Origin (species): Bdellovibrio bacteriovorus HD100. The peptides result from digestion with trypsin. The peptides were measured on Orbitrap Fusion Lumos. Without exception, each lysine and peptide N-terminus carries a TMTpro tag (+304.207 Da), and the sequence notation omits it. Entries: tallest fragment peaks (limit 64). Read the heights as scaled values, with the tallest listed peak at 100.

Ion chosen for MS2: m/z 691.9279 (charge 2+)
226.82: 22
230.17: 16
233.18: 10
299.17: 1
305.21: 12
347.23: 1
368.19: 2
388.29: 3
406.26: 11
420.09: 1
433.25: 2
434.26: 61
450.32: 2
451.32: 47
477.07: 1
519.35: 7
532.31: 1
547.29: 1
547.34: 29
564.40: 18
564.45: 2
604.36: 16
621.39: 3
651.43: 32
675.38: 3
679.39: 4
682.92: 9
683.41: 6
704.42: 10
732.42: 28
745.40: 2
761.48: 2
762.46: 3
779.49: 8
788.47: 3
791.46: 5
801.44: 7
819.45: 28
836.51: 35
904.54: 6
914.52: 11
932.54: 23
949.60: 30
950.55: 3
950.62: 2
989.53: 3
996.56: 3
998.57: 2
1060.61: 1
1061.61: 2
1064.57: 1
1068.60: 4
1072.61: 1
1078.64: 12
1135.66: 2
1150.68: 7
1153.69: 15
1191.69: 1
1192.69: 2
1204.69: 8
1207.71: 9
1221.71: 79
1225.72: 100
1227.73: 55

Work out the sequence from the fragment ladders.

The precursor sits at m/z 691.9279 with charge 2+, so the neutral mass is 1381.841 Da.

Beginning at water plus a proton (19.018), read the y ions from the C-terminus:
y1 451.32: +432.30 = K(+304.21)
y2 564.40: +113.08 = L/I
y3 651.43: +87.03 = S
y4 779.49: +128.06 = Q
y5 836.51: +57.02 = G
y6 949.60: +113.09 = L/I
Whole peptide (MH+) minus the last y ion: 433.25 = E with the terminal +304.21

b series (read from the N-terminus; start 1.007, a proton):
b1 434.26: +433.25 = E with the terminal +304.21
b2 547.34: +113.08 = L/I
b3 604.36: +57.02 = G
b4 732.42: +128.06 = Q
b5 819.45: +87.03 = S
b6 932.54: +113.09 = L/I
Beyond the last b ion, up to the whole peptide (MH+, less water): 432.30 = K(+304.21)

So the match is EIGQSIK, and its mass works out to 1381.843 Da. Caveat: nothing in these steps tells L from I.

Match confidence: almost certain, 99%
Ions assigned: 299.17 -> internal IGQ | 305.21 -> intact tag | 406.26 -> a1 | 434.26 -> b1 | 451.32 -> y1 | 519.35 -> a2 | 547.34 -> b2 | 564.40 -> y2 | 604.36 -> b3 | 651.43 -> y3 | 682.92 -> precursor-H2O^2+ | 683.41 -> precursor-NH3^2+ | 704.42 -> a4 | 732.42 -> b4 | 761.48 -> y4-H2O | 762.46 -> y4-NH3 | 779.49 -> y4 | 791.46 -> a5 | 801.44 -> b5-H2O | 819.45 -> b5 | 836.51 -> y5 | 904.54 -> a6 | 914.52 -> b6-H2O | 932.54 -> b6 | 949.60 -> y6